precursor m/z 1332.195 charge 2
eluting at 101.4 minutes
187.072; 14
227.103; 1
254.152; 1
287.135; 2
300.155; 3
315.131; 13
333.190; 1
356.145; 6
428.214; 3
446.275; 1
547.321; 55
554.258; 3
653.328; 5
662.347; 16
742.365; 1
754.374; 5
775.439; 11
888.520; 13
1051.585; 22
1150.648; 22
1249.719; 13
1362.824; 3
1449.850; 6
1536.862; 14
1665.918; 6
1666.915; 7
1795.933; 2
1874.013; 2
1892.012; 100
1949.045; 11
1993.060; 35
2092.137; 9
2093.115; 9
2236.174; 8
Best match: GAGEIGSVTPEESSLVVYLIDTITGR (0.99)
Mods: none
Molecular formula: C116H191N29O42
Explained intensity: 94%
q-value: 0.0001
Observed mass: 2662.375 Da
Fragment annotation: 333.190 [y3] | 446.275 [y4] | 547.321 [y5] | 662.347 [y6] | 775.439 [y7] | 888.520 [y8] | 1051.585 [y9] | 1150.648 [y10] | 1249.719 [y11] | 1362.824 [y12] | 1449.850 [y13] | 1536.862 [y14] | 1665.918 [y15] | 1892.012 [y17] | 1993.060 [y18] | 2092.137 [y19] | 2236.174 [y21] | 315.131 [b4] | 428.214 [b5] | 1874.013 [y17-H2O] | 554.258 [b7-H2O] | 653.328 [b8-H2O] | 754.374 [b9-H2O] | 287.135 [a4] | 187.072 [int. GE] | 227.103 [int. PE] | 300.155 [int. GEI] | 356.145 [int. PEE] | 1666.915 [y15 M+1]

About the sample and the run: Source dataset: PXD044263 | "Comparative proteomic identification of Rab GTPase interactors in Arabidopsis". The sample analysed here came from Arabidopsis thaliana. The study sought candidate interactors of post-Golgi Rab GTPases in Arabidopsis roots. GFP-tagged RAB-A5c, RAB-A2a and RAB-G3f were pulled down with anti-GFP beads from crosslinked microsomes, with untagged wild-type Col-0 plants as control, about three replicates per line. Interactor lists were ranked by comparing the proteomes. Conditions of this sample: strain: Col-0; material: roots; treatment: naphthyl acetic acid; dose: 5 µM; time: 3 days after treatment (17 days growth); medium: 0.3x Murashige and Skoog, 1% sucrose, liquid; extract: anti-GFP co-immunoprecipitation of crosslinked microsomes. Enzymatic digestion was performed using trypsin. The spectra were recorded on Q Exactive.